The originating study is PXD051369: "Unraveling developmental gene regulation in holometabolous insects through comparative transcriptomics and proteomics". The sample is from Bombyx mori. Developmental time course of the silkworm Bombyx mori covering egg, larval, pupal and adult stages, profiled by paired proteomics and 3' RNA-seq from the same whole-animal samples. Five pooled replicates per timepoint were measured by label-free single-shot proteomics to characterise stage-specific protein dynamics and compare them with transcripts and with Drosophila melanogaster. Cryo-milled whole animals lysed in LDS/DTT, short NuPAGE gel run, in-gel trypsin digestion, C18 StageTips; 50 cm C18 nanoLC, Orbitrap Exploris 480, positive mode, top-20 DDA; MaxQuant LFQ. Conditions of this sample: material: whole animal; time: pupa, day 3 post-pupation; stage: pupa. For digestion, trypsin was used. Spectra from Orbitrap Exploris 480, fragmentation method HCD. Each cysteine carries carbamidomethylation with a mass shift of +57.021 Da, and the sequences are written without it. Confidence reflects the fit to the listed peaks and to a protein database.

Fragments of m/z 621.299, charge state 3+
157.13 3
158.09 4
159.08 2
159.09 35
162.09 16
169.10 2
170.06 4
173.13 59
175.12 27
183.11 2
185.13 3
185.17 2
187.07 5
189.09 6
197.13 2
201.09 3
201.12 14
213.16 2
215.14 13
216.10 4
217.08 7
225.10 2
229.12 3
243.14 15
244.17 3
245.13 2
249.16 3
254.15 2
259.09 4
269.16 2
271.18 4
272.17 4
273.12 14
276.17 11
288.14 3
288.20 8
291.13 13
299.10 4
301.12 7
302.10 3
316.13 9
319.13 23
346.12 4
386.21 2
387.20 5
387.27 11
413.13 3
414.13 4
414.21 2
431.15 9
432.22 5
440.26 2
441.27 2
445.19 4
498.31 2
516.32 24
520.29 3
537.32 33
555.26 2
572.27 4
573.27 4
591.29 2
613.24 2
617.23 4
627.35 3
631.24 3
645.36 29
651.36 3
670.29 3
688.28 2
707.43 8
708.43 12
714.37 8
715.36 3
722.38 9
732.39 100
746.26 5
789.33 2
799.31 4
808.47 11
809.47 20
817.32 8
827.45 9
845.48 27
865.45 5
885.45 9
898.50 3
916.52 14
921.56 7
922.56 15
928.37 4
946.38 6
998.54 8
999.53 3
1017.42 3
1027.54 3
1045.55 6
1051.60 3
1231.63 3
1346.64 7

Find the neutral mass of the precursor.
1860.875 Da, the result of (m/z minus 1.00728) times 3.

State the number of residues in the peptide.
16 residues long.

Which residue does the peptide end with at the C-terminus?
Arginine (R)

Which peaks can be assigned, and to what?
y1 = 175.12, y2 = 288.20, y3 = 387.27, y4 = 516.32, y5 = 645.36, y6 = 732.39, y7 = 845.48, y8 = 916.52, y9 = 1045.55, y11 = 1231.63, y12 = 1346.64, b2 = 201.12, b3 = 387.20, b8 = 946.38, b9 = 1017.42, y1-NH3 = 158.09, y2-NH3 = 271.18, y4-H2O = 498.31, y5-H2O = 627.35, y6-NH3 = 715.36, y8-H2O = 898.50, y9-H2O = 1027.54, b2-H2O = 183.11, b6-H2O = 670.29, b8-H2O = 928.37, a2 = 173.13, int AL-CO = 157.13, int GE-CO = 159.08, int AL = 185.13, int VL-CO = 185.17, int GE = 187.07, int SE-CO = 189.09, int EA = 201.09, int VL = 213.16, int SE = 217.08, int EV = 229.12, int EE = 259.09, int WE-CO = 288.14, int EDG = 302.10, int WE = 316.13, int SEE = 346.12, int SEEV = 445.19, Imm-W = 159.09

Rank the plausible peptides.
SIWEDGEEALSEEVLR (99%)